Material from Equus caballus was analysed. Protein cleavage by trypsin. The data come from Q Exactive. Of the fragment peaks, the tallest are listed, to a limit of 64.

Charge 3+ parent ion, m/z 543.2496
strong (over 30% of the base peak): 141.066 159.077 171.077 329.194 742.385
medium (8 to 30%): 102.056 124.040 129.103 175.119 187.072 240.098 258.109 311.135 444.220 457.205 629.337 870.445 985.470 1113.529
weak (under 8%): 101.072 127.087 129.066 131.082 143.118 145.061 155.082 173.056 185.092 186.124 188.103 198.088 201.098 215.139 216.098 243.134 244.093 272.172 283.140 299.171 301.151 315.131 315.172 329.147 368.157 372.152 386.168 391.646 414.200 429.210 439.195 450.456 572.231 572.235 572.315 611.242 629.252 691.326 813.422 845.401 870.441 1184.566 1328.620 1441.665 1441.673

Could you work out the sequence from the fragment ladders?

Precursor: m/z 543.2496; charge: 3+; neutral mass: 1626.727 Da.

y series from the C-terminal end, starting value H2O + H+ (19.018):
y1 175.119: +156.101 = R
y2 272.172: +97.053 = P
y3 329.194: +57.022 = G
y4 444.220: +115.026 = D
y5 572.315: +128.095 = K
y6 629.337: +57.022 = G
y7 742.385: +113.048 = P(+15.99)
y8 813.422: +71.037 = A
y9 870.441: +57.019 = G
y10 985.470: +115.029 = D
y? 1113.529: +128.059 = a gap that fits Q, or A + G (order open)
y? 1184.566: +71.037 = A
y? 1328.620: +144.054 = a gap that fits G + S (order open)
y? 1441.665: +113.045 = P(+15.99)
The gap from the last y ion to the whole peptide (MH+) is 186.07, which corresponds to a gap that fits W, or A + D, or E + G (order open)

b ladder, read from the N-terminal end, beginning with a proton (1.007):
b? 187.072: +186.065 = a gap that fits W, or A + D, or E + G (order open)
b? 572.231: +385.159 = an unresolved gap

Given the precursor mass, the b ion at 572.231 and the y ion at 1113.529 break bonds that are 57.02 apart: G
Given the precursor mass, the b ion at 572.231 and the y ion at 985.470 break bonds that are 71.04 apart: A

What the steps support is [gap 186.065]P(ox)[gap 144.054]AGADGAP(ox)GKDGPR; they leave the rest open.

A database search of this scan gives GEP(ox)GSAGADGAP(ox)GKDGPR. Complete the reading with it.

GE accounts for the 186.065 gap (calc. 186.064).
GS accounts for the 144.054 gap (calc. 144.053).
Peptide mass: 1626.723 Da (calculated).

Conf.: 0.90
Fragment ions:
y7	742.39
y3	329.19
a2	159.08
int(P(ox)G)	171.08
int(P(ox)GS)	258.11
immonium E	102.06
b2	187.07
y10	985.47
y6	629.34
y12	1113.53
y1	175.12
int(P(ox)GSAGA)	457.21
y4	444.22
int(P(ox)GS-H2O)	240.10
int(AG)	129.07
int(GAD)	244.09
int(P(ox)GSA)	329.15
int(P(ox)GKD)	414.20
int(GP-CO)	127.09
int(GSA)	216.10
int(AG-CO)	101.07
int(GP)	155.08
int(P(ox)GK)	299.17
int(AGAD)	315.13
y8	813.42
int(P(ox)GSAG)	386.17
y13	1184.57
b7	572.23
int(GSA-H2O)	198.09
y9	870.44
y6++	315.17
y16	1441.67
int(DG)	173.06
int(GK)	186.12
y2	272.17
y5	572.32
int(AP(ox))	185.09
y15	1328.62
int(GS)	145.06
int(GKD)	301.15